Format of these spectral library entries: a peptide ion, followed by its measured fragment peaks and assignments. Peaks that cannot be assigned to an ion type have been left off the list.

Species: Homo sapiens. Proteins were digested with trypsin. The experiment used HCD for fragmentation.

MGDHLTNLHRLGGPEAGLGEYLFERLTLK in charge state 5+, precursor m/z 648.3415
102.06	5	imm(E)
104.05	20	imm(M)
110.07	10	imm(H)
129.10	15	y1-H2O
130.09	15	y1-NH3
136.08	32	imm(Y)
143.12	18	internal-LG-CO
147.11	25	y1
171.11	8	internal-LG
187.07	8	internal-GE
260.20	12	y2
310.11	6	internal-GDH
350.13	11	internal-GEY
361.24	5	y3
413.16	5	a4
441.15	8	b4
453.77	5	y7^2
468.24	11	b13^3
500.59	5	b14^3
510.31	8	y8^2
526.24	5	a5
543.60	39	b15^3
554.24	9	b5
567.28	27	b16^3
586.29	17	b17^3
588.29	7	b10^2
591.85	26	y9^2
630.43	6	y5
644.94	8	precursor-NH3^5
645.14	6	precursor-NH3^5 13C
645.34	7	precursor-NH3^5 13C2
656.37	11	y10^2
673.34	6	b12^2
675.87	6	y11-H2O^2
684.88	100	y11^2
693.34	7	b13-NH3^2
701.85	48	b13^2
741.42	17	y12^2
759.48	9	y6
769.32	7	b7
769.93	39	y13^2
786.09	7	y21^3
805.45	25	y14^2
814.90	38	b15^2
850.42	10	b16^2
878.93	50	b17^2
882.41	6	b8
906.54	25	y7
1182.69	8	y9
Estimated confidence: 0.99

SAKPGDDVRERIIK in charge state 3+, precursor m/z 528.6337
129.10	82	y1-H2O
130.09	2	y1-NH3
131.08	9	a2
147.11	3	y1
159.08	3	b2
200.14	6	internal-AK
269.16	1	b3-H2O
287.17	1	b3
385.13	8	internal-PGDD
433.24	1	y11^3
448.30	1	y7-H2O^2
448.79	4	y7-NH3^2
457.30	54	y7^2
475.94	6	y12^3
514.81	7	y8^2
522.63	1	precursor-H2O^3
522.96	1	precursor-NH3^3
556.27	1	b6
572.33	1	y9^2
600.84	3	y10^2
640.36	7	y11-H2O^2
640.85	10	y11-NH3^2
649.36	100	y11^2
671.30	8	b7
704.41	2	y12-H2O^2
704.91	2	y12-H2O^2 13C
713.41	11	y12^2
Estimated confidence: 0.99

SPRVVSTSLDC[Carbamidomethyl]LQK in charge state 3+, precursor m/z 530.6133
129.10	98	y1-H2O
130.09	35	y1-NH3
147.11	48	y1
258.14	14	y2-NH3
304.68	13	b6-H2O^2
440.26	20	b4
539.33	35	b5
548.29	34	y4
608.35	26	b6-H2O
626.36	26	b6
663.31	100	y5
727.41	18	b7
776.39	41	y6
796.43	28	b8-H2O
814.44	38	b8
863.43	30	y7
Estimated confidence: 0.99